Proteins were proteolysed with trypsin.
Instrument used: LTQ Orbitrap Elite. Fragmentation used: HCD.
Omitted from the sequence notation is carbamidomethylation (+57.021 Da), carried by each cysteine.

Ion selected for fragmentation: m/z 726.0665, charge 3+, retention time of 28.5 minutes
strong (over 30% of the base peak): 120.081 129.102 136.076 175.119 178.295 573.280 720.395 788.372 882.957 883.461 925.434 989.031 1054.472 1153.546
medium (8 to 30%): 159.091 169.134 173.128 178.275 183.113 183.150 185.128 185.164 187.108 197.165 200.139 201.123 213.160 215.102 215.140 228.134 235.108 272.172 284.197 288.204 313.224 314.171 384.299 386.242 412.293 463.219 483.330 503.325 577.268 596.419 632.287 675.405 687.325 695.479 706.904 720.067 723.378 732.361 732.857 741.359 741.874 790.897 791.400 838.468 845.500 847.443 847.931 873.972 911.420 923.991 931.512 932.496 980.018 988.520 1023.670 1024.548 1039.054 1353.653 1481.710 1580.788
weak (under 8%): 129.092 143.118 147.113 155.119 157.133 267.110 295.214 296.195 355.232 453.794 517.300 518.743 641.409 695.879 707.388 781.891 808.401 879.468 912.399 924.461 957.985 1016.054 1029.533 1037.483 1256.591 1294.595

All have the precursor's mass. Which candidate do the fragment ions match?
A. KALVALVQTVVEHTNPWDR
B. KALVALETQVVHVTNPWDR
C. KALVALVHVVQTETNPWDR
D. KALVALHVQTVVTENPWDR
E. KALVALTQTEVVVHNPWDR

Answer: A (KALVALVQTVVEHTNPWDR).

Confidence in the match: 99%
Fragment annotation:
* 175.119 = y(1) +R
* 573.280 = y(4) +PWD
* 687.325 = y(5) +N
* 788.372 = y(6) +T
* 925.434 = y(7) +H
* 463.219 = y(7)++
* 1054.472 = y(8) +E
* 1153.546 = y(9) +V
* 577.268 = y(9)++
* 1353.653 = y(11) +TV
* 1481.710 = y(12) +Q
* 741.359 = y(12)++
* 1580.788 = y(13) +V
* 790.897 = y(13)++
* 847.443 = y(14)++ +L
* 882.957 = y(15)++ +A
* 932.496 = y(16)++ +V
* 989.031 = y(17)++ +L
* 1024.548 = y(18)++ +A
* 200.139 = b(2) +KA
* 313.224 = b(3) +L
* 412.293 = b(4) +V
* 483.330 = b(5) +A
* 596.419 = b(6) +L
* 695.479 = b(7) +V
* 1023.670 = b(10) +QTV
* 518.743 = y(8)-H2O++
* 732.361 = y(12)-H2O++
* 732.857 = y(12)-NH3++
* 781.891 = y(13)-H2O++
* 923.991 = y(16)-NH3++
* 980.018 = y(17)-H2O++
* 1016.054 = y(18)-NH3++
* 183.113 = b(2)-NH3
* 295.214 = b(3)-H2O
* 296.195 = b(3)-NH3
* 453.794 = b(9)-H2O++
* 503.325 = b(10)-H2O++
* 384.299 = a(4)
* 720.067 = parent-H2O+++
* 720.395 = parent-NH3+++
* 157.133 = internal AL-CO
* 173.128 = internal TV-CO
* 185.128 = internal AL
* 185.164 = internal LV-CO
* 201.123 = internal TV
* 213.160 = internal LV
* 228.134 = internal VQ
* 267.110 = internal EH
* 284.197 = internal ALV
* 355.232 = internal ALVA
* 159.091 = W immonium
* 791.400 = y(13)++ 13C
* 883.461 = y(15)++ 13C